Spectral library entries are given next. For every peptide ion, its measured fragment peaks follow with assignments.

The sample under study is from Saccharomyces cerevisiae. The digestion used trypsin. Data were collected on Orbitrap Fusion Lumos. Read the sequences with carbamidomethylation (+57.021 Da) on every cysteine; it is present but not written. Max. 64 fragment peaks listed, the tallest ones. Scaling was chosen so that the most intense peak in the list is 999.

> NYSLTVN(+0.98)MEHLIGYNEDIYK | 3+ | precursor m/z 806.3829
173.128 142 int. SL-CO
178.272 202
178.277 163
188.070 46
191.081 43
201.123 126 int. SL
216.098 57
233.092 201
250.118 999 a2
261.087 179 b2-NH3
267.109 45 int. EH
278.113 409 b2
284.160 127 int. SLT-H2O
302.171 94 int. SLT
310.176 332 y2
330.108 93
347.135 362 b3-H2O
348.119 48 b3-NH3
359.120 58 int. NED
365.146 140 b3
380.193 45 int. EHL
398.149 53 int. MEH
423.260 147 y3
513.176 90 int. N(+0.98)MEH
538.287 81 y4
547.298 50
579.204 63
626.260 138
646.367 90
667.330 48 y5
682.846 86 y11²⁺
692.289 73
725.328 64
739.344 90
781.372 97 y6
812.887 90 y13²⁺
826.375 57
870.400 229 y14²⁺
908.498 77
913.409 46
919.935 123 y15²⁺
939.460 66
944.435 64 y7
970.459 164 y16²⁺
971.041 55
987.561 51
1001.456 513 y8
1026.492 91
1027.500 165
1070.517 267 y18²⁺
1114.539 379 y9
1139.576 68
1202.512 45
1227.623 204 y10
1317.539 85
1364.681 129 y11
1416.605 47
1493.727 56 y12
1518.657 43
1624.764 45 y13
1717.772 51
1718.776 64
1739.791 94 y14
1740.793 116 y14 isotope
Estimated probability: 0.99